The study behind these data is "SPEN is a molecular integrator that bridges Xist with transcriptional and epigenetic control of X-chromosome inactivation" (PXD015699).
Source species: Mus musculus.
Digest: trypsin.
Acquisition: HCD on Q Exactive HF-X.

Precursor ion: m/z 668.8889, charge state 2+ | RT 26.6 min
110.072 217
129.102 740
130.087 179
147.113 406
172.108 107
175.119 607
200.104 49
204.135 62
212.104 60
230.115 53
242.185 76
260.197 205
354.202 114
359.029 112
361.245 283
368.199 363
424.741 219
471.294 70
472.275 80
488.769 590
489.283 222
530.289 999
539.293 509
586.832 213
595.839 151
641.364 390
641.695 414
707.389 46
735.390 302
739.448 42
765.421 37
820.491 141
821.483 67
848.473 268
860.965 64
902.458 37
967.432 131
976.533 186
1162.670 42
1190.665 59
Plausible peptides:
1. RELQAHIQTLK, probability 99%
Mods: none; Chemical formula: C58H101N19O17; Explained intensity: 73%; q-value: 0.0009; Protein: OTU domain-containing protein 6A (Otud6a, Q6IE21); Location: 20-30; Stretches of unproven order: R1-A5
Annotated peaks: 110.072 immonium H, 129.102 y1-H2O, 130.087 y1-NH3, 147.113 y1, 172.108 int(QA-CO), 200.104 int(QA), 212.104 int(QT-H2O), 230.115 int(QT), 242.185 y2-H2O, 260.197 y2, 361.245 y3, 368.199 b6 2+, 424.741 b7 2+, 471.294 y4-H2O, 472.275 y4-NH3, 488.769 b8 2+, 530.289 b9-H2O 2+, 539.293 b9 2+, 586.832 b10-H2O 2+, 595.839 b10 2+, 735.390 b6, 739.448 y6, 848.473 b7, 976.533 b8, 1162.670 a10, 1190.665 b10